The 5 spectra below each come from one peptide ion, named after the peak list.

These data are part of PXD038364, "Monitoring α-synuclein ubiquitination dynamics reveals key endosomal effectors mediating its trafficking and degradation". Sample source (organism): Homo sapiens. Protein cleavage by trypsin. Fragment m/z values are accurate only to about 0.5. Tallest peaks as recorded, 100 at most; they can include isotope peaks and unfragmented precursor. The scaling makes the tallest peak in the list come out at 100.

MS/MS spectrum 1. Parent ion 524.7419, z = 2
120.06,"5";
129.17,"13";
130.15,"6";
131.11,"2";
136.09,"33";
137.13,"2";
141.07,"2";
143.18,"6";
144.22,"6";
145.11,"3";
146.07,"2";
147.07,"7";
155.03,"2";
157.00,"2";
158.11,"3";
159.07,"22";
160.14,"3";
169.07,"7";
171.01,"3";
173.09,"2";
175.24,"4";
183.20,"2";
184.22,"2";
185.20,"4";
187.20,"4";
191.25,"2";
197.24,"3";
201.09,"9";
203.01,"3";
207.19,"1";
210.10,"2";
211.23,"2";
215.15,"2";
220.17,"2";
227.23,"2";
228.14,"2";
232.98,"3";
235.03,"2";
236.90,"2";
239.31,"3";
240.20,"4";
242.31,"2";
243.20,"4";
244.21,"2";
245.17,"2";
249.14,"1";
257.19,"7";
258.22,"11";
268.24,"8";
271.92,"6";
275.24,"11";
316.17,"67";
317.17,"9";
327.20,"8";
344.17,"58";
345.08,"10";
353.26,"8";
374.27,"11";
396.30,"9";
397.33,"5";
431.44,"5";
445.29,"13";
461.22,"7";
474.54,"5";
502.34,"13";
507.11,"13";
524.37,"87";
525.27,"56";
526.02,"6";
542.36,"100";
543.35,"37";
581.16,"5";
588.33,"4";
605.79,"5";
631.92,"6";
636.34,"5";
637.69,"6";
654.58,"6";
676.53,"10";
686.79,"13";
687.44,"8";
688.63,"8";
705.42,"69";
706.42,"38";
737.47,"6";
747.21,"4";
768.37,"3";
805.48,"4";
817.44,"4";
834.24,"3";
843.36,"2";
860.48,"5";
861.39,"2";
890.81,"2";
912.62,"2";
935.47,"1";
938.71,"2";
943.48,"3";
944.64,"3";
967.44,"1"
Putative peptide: DC[+125.0477]YPAVQK
Est. probability: 90%
Not ruled out: -
Organism: Homo sapiens
Fragment assignments:
129.17: y1-H2O
136.09: Y immonium
147.07: y1
257.19: y2-H2O
258.22: y2-NH3
275.24: y2
316.17: a2
344.17: b2
353.26: y6^2
374.27: y3
445.29: y4
507.11: b3
542.36: y5
543.35: y5 13C
687.44: y6-H2O
705.42: y6
706.42: y6 13C

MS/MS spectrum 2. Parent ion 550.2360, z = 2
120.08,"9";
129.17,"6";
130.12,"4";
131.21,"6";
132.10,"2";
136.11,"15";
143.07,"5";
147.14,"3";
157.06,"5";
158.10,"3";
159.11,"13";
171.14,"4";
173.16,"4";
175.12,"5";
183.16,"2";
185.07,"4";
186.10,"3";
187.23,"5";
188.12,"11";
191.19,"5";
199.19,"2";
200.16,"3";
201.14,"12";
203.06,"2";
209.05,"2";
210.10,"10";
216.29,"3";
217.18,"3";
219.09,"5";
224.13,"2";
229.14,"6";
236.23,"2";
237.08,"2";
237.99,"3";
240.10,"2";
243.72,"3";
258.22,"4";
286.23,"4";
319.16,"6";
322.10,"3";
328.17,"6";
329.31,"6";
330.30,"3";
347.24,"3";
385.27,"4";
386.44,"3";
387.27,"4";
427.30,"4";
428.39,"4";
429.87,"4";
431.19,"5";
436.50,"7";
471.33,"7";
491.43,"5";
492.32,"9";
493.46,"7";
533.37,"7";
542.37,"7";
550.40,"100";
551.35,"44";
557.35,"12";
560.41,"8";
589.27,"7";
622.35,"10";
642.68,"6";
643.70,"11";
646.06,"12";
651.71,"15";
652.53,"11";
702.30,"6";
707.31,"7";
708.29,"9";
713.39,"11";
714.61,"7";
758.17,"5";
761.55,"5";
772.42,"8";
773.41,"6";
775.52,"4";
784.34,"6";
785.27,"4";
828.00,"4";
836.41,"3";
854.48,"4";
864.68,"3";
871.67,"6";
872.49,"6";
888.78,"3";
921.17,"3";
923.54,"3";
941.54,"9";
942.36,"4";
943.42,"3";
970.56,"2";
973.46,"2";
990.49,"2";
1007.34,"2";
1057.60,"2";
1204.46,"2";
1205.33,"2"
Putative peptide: SAC[+125.0477]GVC[+125.0477]PGR
Est. probability: 90%
Not ruled out: -
Organism: Homo sapiens
Fragment assignments:
131.21: a2
159.11: b2
175.12: y1
329.31: y3
387.27: b3
471.33: y7^2
557.35: y4
713.39: y6
941.54: y7
942.36: y7 13C

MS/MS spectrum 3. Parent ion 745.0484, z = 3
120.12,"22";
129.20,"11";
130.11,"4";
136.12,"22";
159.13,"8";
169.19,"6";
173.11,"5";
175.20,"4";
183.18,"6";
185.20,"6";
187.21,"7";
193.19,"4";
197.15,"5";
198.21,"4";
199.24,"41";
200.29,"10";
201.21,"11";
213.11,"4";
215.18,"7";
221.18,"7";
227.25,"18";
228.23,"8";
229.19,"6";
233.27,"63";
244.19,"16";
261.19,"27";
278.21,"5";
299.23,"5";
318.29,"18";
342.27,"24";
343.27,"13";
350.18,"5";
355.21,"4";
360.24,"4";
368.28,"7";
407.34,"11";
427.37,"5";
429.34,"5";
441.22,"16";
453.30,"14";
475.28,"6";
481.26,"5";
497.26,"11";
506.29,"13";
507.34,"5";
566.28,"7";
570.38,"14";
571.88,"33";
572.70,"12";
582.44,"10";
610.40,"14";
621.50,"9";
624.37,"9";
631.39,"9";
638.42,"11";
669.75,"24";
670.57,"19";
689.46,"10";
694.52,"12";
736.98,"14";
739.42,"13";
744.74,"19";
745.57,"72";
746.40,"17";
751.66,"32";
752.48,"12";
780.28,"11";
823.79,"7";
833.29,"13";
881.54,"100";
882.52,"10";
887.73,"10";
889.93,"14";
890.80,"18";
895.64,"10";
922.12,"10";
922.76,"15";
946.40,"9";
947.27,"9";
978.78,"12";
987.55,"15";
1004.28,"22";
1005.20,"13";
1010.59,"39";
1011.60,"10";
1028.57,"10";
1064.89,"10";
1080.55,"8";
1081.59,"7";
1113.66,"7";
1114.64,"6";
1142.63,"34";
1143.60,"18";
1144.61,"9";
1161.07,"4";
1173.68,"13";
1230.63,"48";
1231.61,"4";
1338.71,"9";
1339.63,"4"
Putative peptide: IIDINYYPVPEAC[+125.0477]LSNKR
Est. probability: 90%
Not ruled out: -
Organism: Homo sapiens
Fragment assignments:
136.12: Y immonium
175.20: y1
199.24: a2
227.25: b2
342.27: b3
427.37: a4
571.88: y9^2
621.50: y10^2
669.75: y11^2 or y16^3
739.42: prec-H2O^3
751.66: y12^2
833.29: y13^2
889.93: y14^2
895.64: b7
946.40: y15^2
1004.28: y16^2
1028.57: y8-NH3
1142.63: y9
1143.60: y9 13C
1338.71: y11
1339.63: y11 13C

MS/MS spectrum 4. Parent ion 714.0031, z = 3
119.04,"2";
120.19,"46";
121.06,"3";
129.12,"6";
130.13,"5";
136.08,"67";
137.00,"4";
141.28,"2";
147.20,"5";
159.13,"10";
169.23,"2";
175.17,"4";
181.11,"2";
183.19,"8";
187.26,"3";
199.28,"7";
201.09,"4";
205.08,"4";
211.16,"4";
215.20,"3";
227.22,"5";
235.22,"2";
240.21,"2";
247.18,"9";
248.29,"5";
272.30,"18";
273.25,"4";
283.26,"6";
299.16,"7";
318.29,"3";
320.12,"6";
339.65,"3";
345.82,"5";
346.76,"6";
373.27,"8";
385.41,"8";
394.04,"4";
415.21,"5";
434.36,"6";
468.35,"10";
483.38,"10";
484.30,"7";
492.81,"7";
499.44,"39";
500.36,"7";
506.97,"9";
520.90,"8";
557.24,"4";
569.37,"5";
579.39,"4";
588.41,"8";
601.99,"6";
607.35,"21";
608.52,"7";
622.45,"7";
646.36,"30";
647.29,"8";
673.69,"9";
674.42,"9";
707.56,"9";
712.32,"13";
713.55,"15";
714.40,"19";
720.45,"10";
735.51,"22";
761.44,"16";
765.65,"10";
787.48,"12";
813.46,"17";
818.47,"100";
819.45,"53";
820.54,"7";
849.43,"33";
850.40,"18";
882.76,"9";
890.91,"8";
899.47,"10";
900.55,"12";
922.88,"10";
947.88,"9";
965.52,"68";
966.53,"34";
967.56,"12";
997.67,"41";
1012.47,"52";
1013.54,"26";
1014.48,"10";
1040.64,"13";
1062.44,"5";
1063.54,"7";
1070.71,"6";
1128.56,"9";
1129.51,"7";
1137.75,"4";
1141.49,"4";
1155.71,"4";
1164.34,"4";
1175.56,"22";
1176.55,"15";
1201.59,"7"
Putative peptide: IC[+125.0477]HQIEYYFGDFNLPR
Est. probability: 90%
Not ruled out: -
Organism: Homo sapiens
Fragment assignments:
120.19: F immonium
136.08: Y immonium
175.17: y1
272.30: y2
385.41: y3
483.38: y8^2
499.44: y4
500.36: y4 13C
506.97: b7^2
588.41: b8^2
607.35: b4
608.52: b4 13C
646.36: y5 or y10^2
720.45: b5
761.44: y6
818.47: y7
819.45: y7 13C
849.43: b6
850.40: b6 13C
965.52: y8
966.53: y8 13C
1012.47: b7
1013.54: b7 13C
1128.56: y9
1129.51: y9 13C
1175.56: b8
1176.55: b8 13C

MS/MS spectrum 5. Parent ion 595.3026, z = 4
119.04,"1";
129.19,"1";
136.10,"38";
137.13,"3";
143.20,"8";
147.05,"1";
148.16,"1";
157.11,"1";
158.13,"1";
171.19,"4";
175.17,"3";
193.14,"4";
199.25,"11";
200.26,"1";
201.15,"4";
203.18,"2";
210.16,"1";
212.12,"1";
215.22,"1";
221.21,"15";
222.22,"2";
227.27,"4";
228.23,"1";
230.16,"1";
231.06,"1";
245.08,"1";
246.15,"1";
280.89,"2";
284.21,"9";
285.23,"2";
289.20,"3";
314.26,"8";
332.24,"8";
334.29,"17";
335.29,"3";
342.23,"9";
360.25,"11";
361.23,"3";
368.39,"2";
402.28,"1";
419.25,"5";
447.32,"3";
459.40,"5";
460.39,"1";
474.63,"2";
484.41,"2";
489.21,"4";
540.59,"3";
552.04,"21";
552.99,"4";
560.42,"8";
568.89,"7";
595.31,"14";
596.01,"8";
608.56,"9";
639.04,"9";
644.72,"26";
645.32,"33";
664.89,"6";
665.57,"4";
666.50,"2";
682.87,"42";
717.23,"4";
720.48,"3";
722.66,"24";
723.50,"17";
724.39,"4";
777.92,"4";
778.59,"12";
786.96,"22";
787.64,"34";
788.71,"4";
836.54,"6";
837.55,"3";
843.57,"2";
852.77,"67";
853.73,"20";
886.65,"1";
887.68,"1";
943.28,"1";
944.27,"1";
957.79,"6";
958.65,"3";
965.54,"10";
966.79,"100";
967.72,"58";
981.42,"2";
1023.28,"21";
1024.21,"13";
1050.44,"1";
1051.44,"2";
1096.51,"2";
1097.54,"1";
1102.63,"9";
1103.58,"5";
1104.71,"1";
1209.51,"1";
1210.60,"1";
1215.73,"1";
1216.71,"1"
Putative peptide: YGIIC[+125.0477]MEDLIHEIYTVGKR
Est. probability: 90%
Not ruled out: -
Organism: Homo sapiens
Fragment assignments:
136.10: Y immonium
175.17: y1
193.14: a2
203.18: b2-H2O
221.21: b2
280.89: y5^2
334.29: b3
342.23: y3-H2O
360.25: y3
361.23: y3 13C
447.32: b4
459.40: y4
460.39: y4 13C
552.04: y9^2
560.42: y5
608.56: y10^2
639.04: b10^2
644.72: y15^3
664.89: y11^2
722.66: y12^2
786.96: y13^2
836.54: y7
837.55: y7 13C
852.77: y14^2
965.54: y8
966.79: y15^2
1023.28: y16^2
1102.63: y9 or b18^2